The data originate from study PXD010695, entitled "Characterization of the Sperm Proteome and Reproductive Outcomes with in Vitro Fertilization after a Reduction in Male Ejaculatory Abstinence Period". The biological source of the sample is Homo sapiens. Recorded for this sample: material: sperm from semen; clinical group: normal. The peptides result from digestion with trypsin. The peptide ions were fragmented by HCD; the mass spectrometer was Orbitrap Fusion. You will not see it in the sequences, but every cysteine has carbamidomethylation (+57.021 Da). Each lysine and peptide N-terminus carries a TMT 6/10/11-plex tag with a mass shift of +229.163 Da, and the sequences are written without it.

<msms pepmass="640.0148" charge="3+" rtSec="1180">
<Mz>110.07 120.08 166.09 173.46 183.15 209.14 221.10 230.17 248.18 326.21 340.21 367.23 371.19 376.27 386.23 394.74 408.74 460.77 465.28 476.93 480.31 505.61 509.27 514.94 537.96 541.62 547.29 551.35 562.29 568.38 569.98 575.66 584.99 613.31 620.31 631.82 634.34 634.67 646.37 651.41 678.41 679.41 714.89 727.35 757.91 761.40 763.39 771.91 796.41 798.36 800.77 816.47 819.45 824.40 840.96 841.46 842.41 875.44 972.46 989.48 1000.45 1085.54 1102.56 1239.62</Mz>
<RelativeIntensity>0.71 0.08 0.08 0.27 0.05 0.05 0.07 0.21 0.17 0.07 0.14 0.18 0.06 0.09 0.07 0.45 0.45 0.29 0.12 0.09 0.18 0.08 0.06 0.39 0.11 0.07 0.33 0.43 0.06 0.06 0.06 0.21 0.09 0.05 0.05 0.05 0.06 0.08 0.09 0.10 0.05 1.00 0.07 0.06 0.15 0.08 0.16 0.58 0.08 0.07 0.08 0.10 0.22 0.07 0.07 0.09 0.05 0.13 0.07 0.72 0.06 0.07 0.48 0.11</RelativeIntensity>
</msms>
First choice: HLAQHLNNDRNPLF
Confidence: high
Elemental formula: C82[13C]4H133N26[15N]O23 | Theoretical neutral mass: 1917.0172 Da | Precursor mass error: +2.8 ppm | Cleavages seen: 12 of 13 | Protein: Semenogelin-1 (SEMG1, P04279) | Protein positions: 448-461 | Protein's organism: Homo sapiens | Peptide ends: one end was not made by the enzyme
Fragment assignments: 679.41 -> b4, 989.48 -> y8, 110.07 -> imm(H), 771.91 -> b11++, 1102.56 -> y9, 408.74 -> b5++, 551.35 -> b3, 230.17 -> tag ion, 480.31 -> b2, 367.23 -> b1, 763.39 -> b11-NH3++, 340.21 -> b4++, 875.44 -> y7, 465.28 -> b6++, 1239.62 -> y10, 816.47 -> b5, 651.41 -> a4, 646.37 -> y5, 761.40 -> y6, 634.67 -> prec-NH3+++ 13C, 166.09 -> y1, 120.08 -> imm(F), 972.46 -> y8-NH3, 714.89 -> b10++, 1085.54 -> y9-NH3, 634.34 -> prec-NH3+++, 620.31 -> y10++